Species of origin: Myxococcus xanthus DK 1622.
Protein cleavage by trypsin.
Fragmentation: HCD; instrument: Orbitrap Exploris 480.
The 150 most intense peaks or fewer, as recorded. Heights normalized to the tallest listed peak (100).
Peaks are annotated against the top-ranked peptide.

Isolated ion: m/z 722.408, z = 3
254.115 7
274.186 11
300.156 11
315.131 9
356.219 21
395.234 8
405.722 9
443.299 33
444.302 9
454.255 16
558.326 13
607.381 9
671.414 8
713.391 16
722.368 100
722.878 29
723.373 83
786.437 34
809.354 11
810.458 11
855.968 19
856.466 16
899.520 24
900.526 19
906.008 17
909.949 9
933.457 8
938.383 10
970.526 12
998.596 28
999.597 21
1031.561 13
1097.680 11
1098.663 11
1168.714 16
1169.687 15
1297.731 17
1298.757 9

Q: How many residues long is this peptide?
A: 20 residues.

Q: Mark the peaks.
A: 443.299 y4 | 558.326 y5 | 671.414 y6 | 786.437 y7 | 899.520 y8 | 998.596 y9 | 1168.714 y11 | 1297.731 y12 | 855.968 y16^2 | 356.219 b3 | 300.156 int VEA | 315.131 int GQE | 444.302 y4 M+1 | 856.466 y16^2 M+1 | 900.526 y8 M+1 | 999.597 y9 M+1

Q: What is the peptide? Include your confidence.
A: ILEVGQEVEAVVLDIDPKAK
Confidence: 0.99
Other possibilities: n/a

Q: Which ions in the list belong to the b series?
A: b3.